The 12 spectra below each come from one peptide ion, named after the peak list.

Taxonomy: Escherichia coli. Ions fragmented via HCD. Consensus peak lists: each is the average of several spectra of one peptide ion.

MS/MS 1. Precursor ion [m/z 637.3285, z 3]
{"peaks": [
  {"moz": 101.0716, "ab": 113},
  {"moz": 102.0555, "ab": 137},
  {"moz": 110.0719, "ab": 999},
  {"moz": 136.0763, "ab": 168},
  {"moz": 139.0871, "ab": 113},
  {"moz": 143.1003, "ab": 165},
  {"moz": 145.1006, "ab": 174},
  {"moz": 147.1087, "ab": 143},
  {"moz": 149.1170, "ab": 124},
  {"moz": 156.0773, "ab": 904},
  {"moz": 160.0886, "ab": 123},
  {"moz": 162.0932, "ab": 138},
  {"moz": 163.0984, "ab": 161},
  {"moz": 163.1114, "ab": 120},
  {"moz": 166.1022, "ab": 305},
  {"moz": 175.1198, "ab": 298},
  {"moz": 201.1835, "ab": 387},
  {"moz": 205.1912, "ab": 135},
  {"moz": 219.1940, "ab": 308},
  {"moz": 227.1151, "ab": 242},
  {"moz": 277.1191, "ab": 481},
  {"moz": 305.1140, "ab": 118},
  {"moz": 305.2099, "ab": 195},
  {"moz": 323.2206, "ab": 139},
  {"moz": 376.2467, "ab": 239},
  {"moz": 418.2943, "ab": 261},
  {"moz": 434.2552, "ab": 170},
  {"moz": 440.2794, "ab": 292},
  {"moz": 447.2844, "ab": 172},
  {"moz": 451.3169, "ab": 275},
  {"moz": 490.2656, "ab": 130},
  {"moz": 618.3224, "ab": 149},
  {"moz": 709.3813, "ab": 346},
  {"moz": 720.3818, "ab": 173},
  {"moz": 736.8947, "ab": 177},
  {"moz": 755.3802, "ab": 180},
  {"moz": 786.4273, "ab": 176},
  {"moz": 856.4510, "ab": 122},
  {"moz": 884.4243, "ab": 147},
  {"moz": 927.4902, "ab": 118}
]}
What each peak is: {"175.1198": "y1", "490.2656": "y4", "618.3224": "y5", "755.3802": "y6", "884.4243": "y7", "376.2467": "b1", "447.2844": "b2", "709.3813": "b4", "856.4510": "b5", "927.4902": "b6", "101.0716": "immonium Q", "102.0555": "immonium E", "110.0719": "immonium H", "305.2099": "intact tag"}
Putative peptide: (+304.21)-AAFDFAVEHQSVER
Chance of being right: 99%
Molecular formula: C78[13C]7H128N23[15N]O26
Explained intensity: 36%

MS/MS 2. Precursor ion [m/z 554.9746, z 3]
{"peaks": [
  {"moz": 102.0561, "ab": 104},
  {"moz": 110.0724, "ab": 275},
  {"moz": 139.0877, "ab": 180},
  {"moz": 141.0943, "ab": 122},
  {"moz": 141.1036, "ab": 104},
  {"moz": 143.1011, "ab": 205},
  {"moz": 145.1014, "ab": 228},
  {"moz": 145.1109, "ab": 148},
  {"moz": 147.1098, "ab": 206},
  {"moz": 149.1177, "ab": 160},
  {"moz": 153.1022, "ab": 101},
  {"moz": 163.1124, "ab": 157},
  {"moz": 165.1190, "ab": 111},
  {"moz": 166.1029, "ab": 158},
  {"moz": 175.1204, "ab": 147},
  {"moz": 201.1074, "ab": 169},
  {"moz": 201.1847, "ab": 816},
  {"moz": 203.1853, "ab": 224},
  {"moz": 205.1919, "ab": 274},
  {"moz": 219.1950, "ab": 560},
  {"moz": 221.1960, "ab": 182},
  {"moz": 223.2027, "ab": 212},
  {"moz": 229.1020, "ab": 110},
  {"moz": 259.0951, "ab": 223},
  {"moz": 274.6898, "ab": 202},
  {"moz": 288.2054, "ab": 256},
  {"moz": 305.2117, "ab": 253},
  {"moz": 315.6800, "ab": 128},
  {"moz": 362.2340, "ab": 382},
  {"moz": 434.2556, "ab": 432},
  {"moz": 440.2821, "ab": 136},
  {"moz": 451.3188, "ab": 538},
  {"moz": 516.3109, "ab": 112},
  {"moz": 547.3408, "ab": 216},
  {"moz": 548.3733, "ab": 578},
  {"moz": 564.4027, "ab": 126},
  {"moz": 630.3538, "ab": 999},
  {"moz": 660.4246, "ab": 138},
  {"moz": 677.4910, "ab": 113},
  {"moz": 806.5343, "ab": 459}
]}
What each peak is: {"451.3188": "y1", "548.3733": "y2", "274.6898": "y2^2+", "362.2340": "b1", "516.3109": "b3", "630.3538": "b4", "102.0561": "immonium E", "305.2117": "intact tag"}
Putative peptide: (+304.21)-GPGNPMEQPK(+304.21)
Chance of being right: 99%
Molecular formula: C58[13C]14H119N19[15N]2O21S
Explained intensity: 31%

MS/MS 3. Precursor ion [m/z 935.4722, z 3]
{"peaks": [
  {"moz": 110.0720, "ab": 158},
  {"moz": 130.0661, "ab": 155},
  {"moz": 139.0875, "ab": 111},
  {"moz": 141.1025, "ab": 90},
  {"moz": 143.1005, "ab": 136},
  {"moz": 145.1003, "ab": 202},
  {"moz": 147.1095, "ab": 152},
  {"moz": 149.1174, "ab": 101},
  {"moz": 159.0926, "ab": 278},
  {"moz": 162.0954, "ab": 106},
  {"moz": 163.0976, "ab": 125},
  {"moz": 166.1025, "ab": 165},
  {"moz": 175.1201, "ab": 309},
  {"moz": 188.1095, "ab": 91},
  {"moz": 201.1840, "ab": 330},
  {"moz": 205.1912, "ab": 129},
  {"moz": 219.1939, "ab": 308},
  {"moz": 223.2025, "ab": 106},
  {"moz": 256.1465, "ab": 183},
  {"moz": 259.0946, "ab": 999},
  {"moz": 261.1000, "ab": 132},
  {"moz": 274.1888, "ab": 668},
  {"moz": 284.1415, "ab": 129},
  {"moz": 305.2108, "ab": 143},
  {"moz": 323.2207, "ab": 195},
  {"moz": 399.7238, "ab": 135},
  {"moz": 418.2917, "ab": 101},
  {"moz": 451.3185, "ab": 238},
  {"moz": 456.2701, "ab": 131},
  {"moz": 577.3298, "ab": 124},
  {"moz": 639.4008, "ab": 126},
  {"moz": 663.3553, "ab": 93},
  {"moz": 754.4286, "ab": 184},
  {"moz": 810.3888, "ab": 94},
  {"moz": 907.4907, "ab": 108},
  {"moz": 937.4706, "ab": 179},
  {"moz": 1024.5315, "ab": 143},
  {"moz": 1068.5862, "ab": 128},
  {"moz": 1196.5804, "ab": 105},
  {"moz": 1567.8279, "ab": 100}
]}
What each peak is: {"451.3185": "y1", "639.4008": "y3", "754.4286": "y4", "1068.5862": "y7", "663.3553": "b4", "810.3888": "b5", "1024.5315": "b7", "1196.5804": "b9", "159.0926": "immonium W", "305.2108": "intact tag"}
Putative peptide: (+304.21)-GETAM(+15.99)TIN(+0.98)GPWAWSNIDTSK(+304.21)
Chance of being right: 90%
Molecular formula: C109[13C]14H190N30[15N]2O40S
Explained intensity: 20%

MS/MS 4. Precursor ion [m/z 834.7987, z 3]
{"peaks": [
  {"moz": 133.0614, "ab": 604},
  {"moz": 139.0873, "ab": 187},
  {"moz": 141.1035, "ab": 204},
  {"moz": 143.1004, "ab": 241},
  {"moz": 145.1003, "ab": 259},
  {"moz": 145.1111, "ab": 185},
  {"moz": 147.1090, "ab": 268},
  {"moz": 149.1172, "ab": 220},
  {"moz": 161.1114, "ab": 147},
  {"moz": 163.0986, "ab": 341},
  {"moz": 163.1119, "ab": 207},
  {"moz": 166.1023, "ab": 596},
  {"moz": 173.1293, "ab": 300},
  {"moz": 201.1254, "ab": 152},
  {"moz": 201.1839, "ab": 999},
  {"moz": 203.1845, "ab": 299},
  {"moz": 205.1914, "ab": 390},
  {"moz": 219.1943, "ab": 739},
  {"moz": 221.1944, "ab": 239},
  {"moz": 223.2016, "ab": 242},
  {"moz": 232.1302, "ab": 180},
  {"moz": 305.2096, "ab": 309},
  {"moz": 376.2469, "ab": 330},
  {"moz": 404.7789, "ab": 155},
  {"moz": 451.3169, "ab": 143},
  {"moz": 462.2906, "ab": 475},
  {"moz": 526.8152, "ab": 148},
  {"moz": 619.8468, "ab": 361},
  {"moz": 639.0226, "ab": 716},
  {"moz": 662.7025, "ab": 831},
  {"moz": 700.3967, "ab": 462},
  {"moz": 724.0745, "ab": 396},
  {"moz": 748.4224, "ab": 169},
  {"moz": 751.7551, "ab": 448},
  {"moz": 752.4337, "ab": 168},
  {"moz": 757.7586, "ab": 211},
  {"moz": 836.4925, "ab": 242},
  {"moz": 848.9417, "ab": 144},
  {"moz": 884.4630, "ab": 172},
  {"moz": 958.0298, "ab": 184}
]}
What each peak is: {"133.0614": "y1", "232.1302": "y2", "376.2469": "b1", "404.7789": "b2^2+", "462.2906": "b3^2+", "526.8152": "b4^2+", "619.8468": "b6^2+", "958.0298": "b9^2+", "305.2096": "intact tag"}
Putative peptide: (+304.21)-AK(+304.21)DEADEK(+304.21)DAIATVN
Chance of being right: 99%
Molecular formula: C86[13C]21H180N27[15N]3O37
Explained intensity: 21%

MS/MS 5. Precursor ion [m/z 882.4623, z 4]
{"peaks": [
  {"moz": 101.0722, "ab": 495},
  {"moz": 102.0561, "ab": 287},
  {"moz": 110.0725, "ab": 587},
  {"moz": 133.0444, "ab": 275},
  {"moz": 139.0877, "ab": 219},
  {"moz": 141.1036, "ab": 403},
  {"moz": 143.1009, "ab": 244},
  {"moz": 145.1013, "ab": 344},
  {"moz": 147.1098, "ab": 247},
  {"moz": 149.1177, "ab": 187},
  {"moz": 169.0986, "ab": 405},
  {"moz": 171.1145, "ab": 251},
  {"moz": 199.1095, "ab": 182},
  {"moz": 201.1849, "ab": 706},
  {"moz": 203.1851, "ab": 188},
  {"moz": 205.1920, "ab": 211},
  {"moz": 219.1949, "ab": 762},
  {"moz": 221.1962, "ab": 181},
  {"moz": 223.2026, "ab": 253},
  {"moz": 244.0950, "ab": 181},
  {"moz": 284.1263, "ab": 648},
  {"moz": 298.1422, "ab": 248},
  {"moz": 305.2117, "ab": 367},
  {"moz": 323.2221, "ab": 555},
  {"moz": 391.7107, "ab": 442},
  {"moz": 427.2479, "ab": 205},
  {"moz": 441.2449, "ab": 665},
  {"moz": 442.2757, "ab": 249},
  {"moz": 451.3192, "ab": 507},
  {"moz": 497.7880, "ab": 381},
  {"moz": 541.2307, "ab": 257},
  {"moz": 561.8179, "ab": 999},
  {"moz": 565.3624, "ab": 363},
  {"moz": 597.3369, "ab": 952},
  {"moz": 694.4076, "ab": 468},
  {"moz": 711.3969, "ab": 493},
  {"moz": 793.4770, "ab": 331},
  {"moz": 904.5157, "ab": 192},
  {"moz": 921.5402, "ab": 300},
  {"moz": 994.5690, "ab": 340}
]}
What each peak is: {"451.3192": "y1", "565.3624": "y2", "694.4076": "y3", "793.4770": "y4", "921.5402": "y5", "442.2757": "b1", "391.7107": "b5^2+", "441.2449": "b6^2+", "994.5690": "b7", "497.7880": "b7^2+", "561.8179": "b8^2+", "597.3369": "b9^2+", "711.3969": "b11^2+", "904.5157": "y5-NH3", "141.1036": "int(PA-CO)", "169.0986": "int(PA)", "171.1145": "int(AV)", "199.1095": "int(TP)", "244.0950": "int(EN)", "284.1263": "int(GPE)", "298.1422": "int(PAE)", "541.2307": "int(PAENE)", "101.0722": "immonium Q", "102.0561": "immonium E", "110.0725": "immonium H", "305.2117": "intact tag"}
Putative peptide: (+304.21)-HGGPEVLQAVEFTPADPAENEIQVENK(+304.21)
Chance of being right: 90%
Molecular formula: C141[13C]14H244N40[15N]2O51
Explained intensity: 71%

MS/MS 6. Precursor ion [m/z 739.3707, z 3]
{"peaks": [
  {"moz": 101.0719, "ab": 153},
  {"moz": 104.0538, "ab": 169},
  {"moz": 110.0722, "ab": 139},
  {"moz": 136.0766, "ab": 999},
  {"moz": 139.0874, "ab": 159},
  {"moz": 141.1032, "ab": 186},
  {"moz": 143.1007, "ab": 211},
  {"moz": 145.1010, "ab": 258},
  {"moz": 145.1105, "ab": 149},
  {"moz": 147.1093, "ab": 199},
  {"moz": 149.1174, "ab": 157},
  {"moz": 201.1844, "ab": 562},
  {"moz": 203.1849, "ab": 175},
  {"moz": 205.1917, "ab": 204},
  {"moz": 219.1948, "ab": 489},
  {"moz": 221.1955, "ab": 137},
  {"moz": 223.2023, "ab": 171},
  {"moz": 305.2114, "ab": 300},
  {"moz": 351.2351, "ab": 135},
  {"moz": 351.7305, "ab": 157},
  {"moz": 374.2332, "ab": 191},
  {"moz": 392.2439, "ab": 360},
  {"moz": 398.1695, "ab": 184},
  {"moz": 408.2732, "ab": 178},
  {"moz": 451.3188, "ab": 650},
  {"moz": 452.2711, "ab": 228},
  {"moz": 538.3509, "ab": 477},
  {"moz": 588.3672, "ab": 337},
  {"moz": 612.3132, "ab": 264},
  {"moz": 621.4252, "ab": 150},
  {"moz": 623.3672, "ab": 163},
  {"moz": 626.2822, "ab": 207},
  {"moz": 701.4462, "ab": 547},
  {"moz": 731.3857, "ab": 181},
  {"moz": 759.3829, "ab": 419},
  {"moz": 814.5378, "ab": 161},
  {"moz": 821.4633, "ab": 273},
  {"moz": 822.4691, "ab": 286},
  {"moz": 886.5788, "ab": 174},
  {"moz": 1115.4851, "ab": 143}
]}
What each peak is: {"451.3188": "y1", "538.3509": "y2", "612.3132": "b2", "759.3829": "b3", "731.3857": "a3", "398.1695": "int(PN(+0.98)GQ)", "626.2822": "int(PN(+0.98)GQLD)", "101.0719": "immonium Q", "104.0538": "immonium M", "136.0766": "immonium Y", "305.2114": "intact tag"}
Putative peptide: (+304.21)-FC(+57.02)FPN(+0.98)GQLDMYSK(+304.21)
Chance of being right: 90%
Molecular formula: C86[13C]14H150N22[15N]2O28S2
Explained intensity: 37%

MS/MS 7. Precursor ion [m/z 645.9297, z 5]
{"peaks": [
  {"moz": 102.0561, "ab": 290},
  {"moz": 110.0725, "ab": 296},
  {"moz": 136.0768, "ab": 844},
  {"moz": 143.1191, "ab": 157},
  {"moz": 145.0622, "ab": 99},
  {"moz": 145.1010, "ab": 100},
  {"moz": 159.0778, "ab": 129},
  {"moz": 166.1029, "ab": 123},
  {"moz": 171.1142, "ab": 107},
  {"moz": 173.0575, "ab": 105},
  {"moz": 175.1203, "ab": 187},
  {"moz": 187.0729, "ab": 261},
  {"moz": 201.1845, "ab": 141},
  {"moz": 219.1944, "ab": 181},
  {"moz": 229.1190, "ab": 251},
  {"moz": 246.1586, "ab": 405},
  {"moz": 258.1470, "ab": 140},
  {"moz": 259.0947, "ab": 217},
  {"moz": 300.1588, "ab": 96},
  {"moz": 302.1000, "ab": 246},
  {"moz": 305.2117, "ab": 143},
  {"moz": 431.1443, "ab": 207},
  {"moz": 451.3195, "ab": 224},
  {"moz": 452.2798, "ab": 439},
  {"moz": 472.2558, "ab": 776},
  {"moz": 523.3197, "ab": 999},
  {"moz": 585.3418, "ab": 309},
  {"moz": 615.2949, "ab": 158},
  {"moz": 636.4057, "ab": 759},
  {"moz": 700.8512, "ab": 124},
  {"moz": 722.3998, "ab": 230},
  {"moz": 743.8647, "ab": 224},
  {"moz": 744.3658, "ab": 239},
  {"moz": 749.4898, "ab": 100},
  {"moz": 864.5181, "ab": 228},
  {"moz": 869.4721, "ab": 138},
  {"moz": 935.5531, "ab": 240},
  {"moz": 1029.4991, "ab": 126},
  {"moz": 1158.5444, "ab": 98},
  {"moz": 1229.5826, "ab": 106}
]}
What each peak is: {"175.1203": "y1", "246.1586": "y2", "472.2558": "y4", "585.3418": "y5", "722.3998": "y6", "869.4721": "y7", "1029.4991": "y8", "1158.5444": "y9", "1229.5826": "y10", "615.2949": "y10^2+", "743.8647": "y13^2+", "452.2798": "b1", "523.3197": "b2", "636.4057": "b3", "749.4898": "b4", "864.5181": "b5", "935.5531": "b6", "143.1191": "int(AV-CO)", "145.0622": "int(SG)", "159.0778": "int(DA-CO)", "171.1142": "int(AV)", "187.0729": "int(DA)", "229.1190": "int(ID)", "258.1470": "int(LSG)", "259.0947": "int(EE)", "300.1588": "int(IDA)", "102.0561": "immonium E", "110.0725": "immonium H", "136.0768": "immonium Y", "305.2117": "intact tag", "744.3658": "y13^2+ M+1"}
Putative peptide: (+304.21)-FAIIDAVNGEEYLSGLAEC(+57.02)FHLPEAR
Chance of being right: 99%
Molecular formula: C138[13C]7H221N36[15N]O44S
Explained intensity: 86%

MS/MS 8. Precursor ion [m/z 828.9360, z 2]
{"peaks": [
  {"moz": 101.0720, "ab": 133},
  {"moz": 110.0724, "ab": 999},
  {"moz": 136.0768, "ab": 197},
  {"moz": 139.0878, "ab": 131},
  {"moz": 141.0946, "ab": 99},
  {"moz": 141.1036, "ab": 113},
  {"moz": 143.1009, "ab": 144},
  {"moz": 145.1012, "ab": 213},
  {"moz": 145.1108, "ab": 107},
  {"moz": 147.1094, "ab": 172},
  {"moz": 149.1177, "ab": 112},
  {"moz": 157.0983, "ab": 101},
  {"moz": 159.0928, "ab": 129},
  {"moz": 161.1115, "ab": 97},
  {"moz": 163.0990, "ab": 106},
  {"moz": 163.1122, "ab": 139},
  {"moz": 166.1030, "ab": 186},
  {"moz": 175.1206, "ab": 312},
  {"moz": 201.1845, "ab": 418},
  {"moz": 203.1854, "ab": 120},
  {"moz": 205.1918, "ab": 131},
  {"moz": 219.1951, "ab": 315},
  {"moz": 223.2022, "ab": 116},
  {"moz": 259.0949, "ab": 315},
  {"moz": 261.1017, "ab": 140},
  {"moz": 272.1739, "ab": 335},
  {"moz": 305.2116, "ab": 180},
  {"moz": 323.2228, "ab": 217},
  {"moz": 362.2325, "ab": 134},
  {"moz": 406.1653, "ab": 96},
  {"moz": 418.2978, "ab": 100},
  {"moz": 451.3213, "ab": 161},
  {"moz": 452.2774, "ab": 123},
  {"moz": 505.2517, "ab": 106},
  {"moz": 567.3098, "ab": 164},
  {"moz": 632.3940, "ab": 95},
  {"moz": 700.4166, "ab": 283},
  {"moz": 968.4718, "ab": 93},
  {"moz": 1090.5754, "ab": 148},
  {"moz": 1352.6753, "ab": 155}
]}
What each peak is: {"175.1206": "y1", "700.4166": "y7", "1090.5754": "y11", "567.3098": "b2", "101.0720": "immonium Q", "305.2116": "intact tag"}
Putative peptide: (+304.21)-FN(+0.98)AFGDGVAQLGR
Chance of being right: 90%
Molecular formula: C67[13C]7H113N20[15N]O22
Explained intensity: 16%

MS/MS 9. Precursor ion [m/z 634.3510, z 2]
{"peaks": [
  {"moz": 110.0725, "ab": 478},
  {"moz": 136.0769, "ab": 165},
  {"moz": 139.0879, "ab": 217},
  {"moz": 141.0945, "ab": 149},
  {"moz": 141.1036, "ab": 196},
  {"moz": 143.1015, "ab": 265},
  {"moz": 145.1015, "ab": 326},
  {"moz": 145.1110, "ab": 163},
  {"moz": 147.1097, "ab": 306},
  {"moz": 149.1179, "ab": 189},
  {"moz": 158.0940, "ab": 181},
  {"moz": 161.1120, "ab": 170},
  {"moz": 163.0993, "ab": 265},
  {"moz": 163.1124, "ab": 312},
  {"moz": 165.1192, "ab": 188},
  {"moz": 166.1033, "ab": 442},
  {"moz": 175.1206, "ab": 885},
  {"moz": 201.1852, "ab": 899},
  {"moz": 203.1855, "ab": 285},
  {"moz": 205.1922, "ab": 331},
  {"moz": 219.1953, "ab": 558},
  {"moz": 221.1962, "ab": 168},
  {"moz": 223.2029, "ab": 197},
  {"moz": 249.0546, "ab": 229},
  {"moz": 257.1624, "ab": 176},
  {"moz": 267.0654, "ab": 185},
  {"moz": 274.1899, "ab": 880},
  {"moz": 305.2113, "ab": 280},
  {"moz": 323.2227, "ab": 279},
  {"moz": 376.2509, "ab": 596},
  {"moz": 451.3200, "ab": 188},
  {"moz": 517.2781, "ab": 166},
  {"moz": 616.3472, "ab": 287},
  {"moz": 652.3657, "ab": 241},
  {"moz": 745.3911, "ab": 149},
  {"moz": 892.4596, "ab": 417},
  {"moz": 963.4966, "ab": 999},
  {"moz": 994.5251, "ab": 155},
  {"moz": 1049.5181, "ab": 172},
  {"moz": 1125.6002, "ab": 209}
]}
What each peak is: {"175.1206": "y1", "274.1899": "y2", "517.2781": "y5", "616.3472": "y6", "745.3911": "y7", "892.4596": "y8", "376.2509": "b1", "652.3657": "b3", "994.5251": "b7", "158.0940": "y1-NH3", "257.1624": "y2-NH3", "305.2113": "intact tag"}
Putative peptide: (+304.21)-AFEVGGEVR
Chance of being right: 99%
Molecular formula: C49[13C]7H90N15[15N]O17
Explained intensity: 34%

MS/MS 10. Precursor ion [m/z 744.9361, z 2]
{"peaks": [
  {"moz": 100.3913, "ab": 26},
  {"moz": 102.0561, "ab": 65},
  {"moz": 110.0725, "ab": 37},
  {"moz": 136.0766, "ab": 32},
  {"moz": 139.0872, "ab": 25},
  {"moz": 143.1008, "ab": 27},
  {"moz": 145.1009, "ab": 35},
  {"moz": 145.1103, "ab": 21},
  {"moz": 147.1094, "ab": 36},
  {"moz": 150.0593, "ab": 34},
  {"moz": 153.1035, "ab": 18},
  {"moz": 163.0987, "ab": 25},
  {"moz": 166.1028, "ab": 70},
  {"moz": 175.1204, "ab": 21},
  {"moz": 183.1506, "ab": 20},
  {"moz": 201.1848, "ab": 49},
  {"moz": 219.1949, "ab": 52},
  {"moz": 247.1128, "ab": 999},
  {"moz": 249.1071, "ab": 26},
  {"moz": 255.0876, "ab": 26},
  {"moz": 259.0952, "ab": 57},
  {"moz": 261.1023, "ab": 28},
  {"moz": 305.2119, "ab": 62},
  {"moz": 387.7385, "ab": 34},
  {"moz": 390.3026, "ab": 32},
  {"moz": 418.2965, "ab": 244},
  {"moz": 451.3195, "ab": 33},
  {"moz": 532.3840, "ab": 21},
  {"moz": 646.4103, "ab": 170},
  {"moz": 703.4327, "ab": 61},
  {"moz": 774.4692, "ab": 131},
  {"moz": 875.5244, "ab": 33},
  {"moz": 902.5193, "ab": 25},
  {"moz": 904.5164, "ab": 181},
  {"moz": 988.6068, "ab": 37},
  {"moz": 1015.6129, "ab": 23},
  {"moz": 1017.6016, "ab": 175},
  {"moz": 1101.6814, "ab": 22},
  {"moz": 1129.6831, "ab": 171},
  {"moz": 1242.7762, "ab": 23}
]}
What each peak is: {"150.0593": "y1", "247.1128": "y2", "418.2965": "b1", "646.4103": "b3", "703.4327": "b4", "774.4692": "b5", "1129.6831": "b8", "1242.7762": "b9", "390.3026": "a1", "1101.6814": "a8", "102.0561": "immonium E", "305.2119": "intact tag"}
Putative peptide: (+304.21)-IIDGAELLIPM
Chance of being right: 99%
Molecular formula: C61[13C]7H117N14[15N]O19S
Explained intensity: 63%

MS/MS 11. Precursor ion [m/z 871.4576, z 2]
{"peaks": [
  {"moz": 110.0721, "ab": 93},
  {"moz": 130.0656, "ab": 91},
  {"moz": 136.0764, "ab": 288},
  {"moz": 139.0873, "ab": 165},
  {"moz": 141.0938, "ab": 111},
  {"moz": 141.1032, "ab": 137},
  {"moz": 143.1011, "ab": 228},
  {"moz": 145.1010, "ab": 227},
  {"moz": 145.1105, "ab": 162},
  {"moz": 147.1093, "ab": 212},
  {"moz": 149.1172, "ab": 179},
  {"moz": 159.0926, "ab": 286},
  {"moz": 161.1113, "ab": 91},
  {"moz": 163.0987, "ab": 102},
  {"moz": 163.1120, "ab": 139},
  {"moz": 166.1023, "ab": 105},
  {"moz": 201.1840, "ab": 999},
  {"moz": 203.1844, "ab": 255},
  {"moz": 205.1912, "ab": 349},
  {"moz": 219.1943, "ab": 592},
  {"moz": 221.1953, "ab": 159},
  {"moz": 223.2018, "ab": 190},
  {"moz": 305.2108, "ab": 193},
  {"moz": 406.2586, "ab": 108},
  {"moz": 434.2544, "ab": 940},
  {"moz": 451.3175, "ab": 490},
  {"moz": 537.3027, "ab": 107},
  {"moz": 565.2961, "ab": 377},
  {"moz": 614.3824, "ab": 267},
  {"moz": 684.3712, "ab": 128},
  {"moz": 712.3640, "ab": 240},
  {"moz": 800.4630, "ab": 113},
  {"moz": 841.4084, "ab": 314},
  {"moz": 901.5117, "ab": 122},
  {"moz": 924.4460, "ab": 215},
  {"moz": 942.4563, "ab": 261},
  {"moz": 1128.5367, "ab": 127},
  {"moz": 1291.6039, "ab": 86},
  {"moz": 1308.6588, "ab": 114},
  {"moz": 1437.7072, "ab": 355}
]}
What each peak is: {"451.3175": "y1", "614.3824": "y2", "800.4630": "y3", "901.5117": "y4", "1308.6588": "y7", "434.2544": "b1", "565.2961": "b2", "712.3640": "b3", "841.4084": "b4", "942.4563": "b5", "1128.5367": "b6", "1291.6039": "b7", "924.4460": "b5-H2O", "406.2586": "a1", "537.3027": "a2", "684.3712": "a3", "136.0764": "immonium Y", "159.0926": "immonium W", "305.2108": "intact tag"}
Putative peptide: (+304.21)-EMFETWYK(+304.21)
Chance of being right: 99%
Molecular formula: C68[13C]14H120N16[15N]2O21S
Explained intensity: 49%

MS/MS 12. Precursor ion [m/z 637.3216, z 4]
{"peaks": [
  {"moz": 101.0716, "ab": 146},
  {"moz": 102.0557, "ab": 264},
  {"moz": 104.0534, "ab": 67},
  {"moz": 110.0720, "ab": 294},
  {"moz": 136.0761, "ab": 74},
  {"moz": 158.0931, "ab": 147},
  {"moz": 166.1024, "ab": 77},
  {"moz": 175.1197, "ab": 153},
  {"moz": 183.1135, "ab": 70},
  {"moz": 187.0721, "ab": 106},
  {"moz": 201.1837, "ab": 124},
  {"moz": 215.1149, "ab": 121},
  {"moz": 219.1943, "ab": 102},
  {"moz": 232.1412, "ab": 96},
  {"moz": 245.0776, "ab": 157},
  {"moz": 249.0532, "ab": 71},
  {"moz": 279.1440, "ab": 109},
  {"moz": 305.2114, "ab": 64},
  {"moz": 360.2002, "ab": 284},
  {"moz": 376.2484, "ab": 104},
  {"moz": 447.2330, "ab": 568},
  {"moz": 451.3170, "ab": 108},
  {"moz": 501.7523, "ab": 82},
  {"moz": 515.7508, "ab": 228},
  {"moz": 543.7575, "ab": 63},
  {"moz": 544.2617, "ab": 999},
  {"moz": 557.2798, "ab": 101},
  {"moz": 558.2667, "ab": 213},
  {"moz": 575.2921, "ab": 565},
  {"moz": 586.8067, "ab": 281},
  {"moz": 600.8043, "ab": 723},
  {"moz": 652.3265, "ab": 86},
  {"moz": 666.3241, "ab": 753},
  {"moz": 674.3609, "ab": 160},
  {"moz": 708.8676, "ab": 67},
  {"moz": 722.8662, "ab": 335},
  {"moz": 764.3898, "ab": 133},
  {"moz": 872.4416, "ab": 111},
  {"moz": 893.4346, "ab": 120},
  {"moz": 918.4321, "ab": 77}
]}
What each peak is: {"175.1197": "y1", "232.1412": "y2", "360.2002": "y4", "447.2330": "y5", "575.2921": "y6", "674.3609": "y7", "918.4321": "y9", "376.2484": "b1", "764.3898": "b4", "893.4346": "b5", "515.7508": "b6^2+", "544.2617": "b7^2+", "600.8043": "b8^2+", "666.3241": "b9^2+", "722.8662": "b10^2+", "872.4416": "b13^2+", "158.0931": "y1-NH3", "215.1149": "y2-NH3", "557.2798": "y6-H2O", "558.2667": "y6-NH3", "279.1440": "y6-H2O^2+", "187.0721": "int(AD)", "245.0776": "int(DE)", "101.0716": "immonium Q", "102.0557": "immonium E", "104.0534": "immonium M", "110.0720": "immonium H", "305.2114": "intact tag"}
Putative peptide: (+304.21)-ALC(+57.02)DEHGIMLIADEVQSGAGR
Chance of being right: 99%
Molecular formula: C99[13C]7H176N31[15N]O36S2
Explained intensity: 86%